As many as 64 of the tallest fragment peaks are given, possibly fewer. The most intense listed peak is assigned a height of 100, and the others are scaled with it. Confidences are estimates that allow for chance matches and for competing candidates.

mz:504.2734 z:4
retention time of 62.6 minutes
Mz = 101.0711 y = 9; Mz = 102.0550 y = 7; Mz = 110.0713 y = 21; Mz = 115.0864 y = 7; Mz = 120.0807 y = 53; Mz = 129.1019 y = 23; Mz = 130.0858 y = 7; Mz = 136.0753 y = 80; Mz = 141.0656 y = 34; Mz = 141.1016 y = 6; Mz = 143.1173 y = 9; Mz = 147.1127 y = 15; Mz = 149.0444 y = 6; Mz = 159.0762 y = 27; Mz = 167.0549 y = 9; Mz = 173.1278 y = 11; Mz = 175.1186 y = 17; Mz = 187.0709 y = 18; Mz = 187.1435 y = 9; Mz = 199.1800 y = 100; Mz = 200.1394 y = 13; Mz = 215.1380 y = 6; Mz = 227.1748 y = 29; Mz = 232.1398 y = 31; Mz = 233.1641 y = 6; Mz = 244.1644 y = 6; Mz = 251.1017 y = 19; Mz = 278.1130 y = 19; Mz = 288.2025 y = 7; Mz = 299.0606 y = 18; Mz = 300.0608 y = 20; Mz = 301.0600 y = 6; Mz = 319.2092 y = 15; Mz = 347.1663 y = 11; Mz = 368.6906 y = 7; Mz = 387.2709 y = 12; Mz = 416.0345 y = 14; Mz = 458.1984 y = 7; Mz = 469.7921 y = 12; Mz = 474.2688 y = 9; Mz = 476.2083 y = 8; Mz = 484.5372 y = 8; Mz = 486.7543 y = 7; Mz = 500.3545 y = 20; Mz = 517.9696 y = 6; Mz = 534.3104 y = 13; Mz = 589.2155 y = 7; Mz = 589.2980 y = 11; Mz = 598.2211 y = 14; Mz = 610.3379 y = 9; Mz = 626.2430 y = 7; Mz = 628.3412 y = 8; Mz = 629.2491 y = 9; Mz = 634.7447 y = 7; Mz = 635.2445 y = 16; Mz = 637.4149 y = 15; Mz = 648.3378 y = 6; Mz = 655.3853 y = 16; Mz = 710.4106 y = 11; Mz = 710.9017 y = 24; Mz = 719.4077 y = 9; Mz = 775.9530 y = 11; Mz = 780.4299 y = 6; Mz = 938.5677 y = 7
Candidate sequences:
  ADYNIQK[GG]ESTLHLVLR [toss-up, 50%]
  ADYNIQK[GG]ESTLHLVIR [toss-up, 50%]
The sequence fits with Ile and with Leu.
Precursor neutral mass: 2013.064 Da
Ion assignments, assuming the first: 101.0711 immonium Q | 102.0550 immonium E | 110.0713 immonium H | 136.0753 immonium Y | 159.0762 a2 | 175.1186 y1 | 187.0709 b2 | 288.2025 y2 | 319.2092 y5++ | 387.2709 y3 | 469.7921 y8++ | 500.3545 y4 | 534.3104 y9++ | 637.4149 y5 | 655.3853 y10++ | 710.4106 y11-H2O++ | 710.9017 y11-NH3++ | 719.4077 y11++ | 775.9530 y12++ | 938.5677 y8

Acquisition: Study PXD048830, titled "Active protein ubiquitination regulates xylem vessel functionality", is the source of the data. The analysed material came from Arabidopsis thaliana. Urea lysis, filter-aided trypsin digestion, K-ε-GG immunoaffinity enrichment of ubiquitinated peptides, label-free; EASY-nLC 1200 C18 115 min gradient, Q Exactive Plus, data-dependent TOP15. Sample conditions: material: seedling; treatment: dexamethasone (DEX); dose: 10 uM; time: 6 h; medium: Murashige and Skoog medium; extract: ubiquitin remnant (K-ε-GG) peptide immunoprecipitation. Protease: trypsin. Fragment spectra were generated by HCD and measured on Q Exactive Plus.